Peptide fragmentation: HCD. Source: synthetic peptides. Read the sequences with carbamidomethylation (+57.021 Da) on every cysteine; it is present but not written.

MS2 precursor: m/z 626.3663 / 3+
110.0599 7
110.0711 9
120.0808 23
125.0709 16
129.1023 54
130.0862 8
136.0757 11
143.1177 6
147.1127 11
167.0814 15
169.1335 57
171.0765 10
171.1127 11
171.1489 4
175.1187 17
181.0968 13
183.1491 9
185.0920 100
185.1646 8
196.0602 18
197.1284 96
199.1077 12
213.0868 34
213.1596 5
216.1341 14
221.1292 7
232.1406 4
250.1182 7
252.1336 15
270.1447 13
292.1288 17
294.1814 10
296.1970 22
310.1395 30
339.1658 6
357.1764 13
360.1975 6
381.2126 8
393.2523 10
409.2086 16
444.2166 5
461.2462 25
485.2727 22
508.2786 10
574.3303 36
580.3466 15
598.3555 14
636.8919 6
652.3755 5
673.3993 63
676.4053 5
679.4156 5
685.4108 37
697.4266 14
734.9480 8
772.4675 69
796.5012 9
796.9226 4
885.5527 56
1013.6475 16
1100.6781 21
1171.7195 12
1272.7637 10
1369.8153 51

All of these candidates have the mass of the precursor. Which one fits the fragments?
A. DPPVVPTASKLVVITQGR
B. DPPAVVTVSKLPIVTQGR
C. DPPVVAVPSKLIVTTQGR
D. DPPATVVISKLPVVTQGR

Best fit: A
Ion matches (b and y): 19 for A, 7 for B, 11 for C and 6 for D.

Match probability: 99%
Marked peaks: [(175.1187, "y(1)"), (232.1406, "y(2)"), (360.1975, "y(3)"), (461.2462, "y(4)"), (574.3303, "y(5)"), (673.3993, "y(6)"), (772.4675, "y(7)"), (885.5527, "y(8)"), (1013.6475, "y(9)"), (1100.6781, "y(10)"), (1171.7195, "y(11)"), (1272.7637, "y(12)"), (1369.8153, "y(13)"), (685.4108, "y(13)++"), (734.9480, "y(14)++"), (213.0868, "b(2)"), (310.1395, "b(3)"), (409.2086, "b(4)"), (508.2786, "b(5)"), (444.2166, "y(4)-NH3"), (676.4053, "y(13)-H2O++"), (292.1288, "b(3)-H2O"), (185.0920, "a(2)"), (381.2126, "a(4)"), (169.1335, "PV-CO internal"), (171.1127, "PT-CO internal"), (181.0968, "PT-H2O internal"), (185.1646, "LV-CO internal"), (197.1284, "PV internal"), (199.1077, "PT internal"), (213.1596, "LV internal"), (216.1341, "SK internal"), (252.1336, "PTA-H2O internal"), (270.1447, "PTA internal"), (294.1814, "PPV internal"), (296.1970, "PVV internal"), (357.1764, "PTAS internal"), (393.2523, "PPVV internal"), (485.2727, "PTASK internal"), (598.3555, "PTASKL internal")]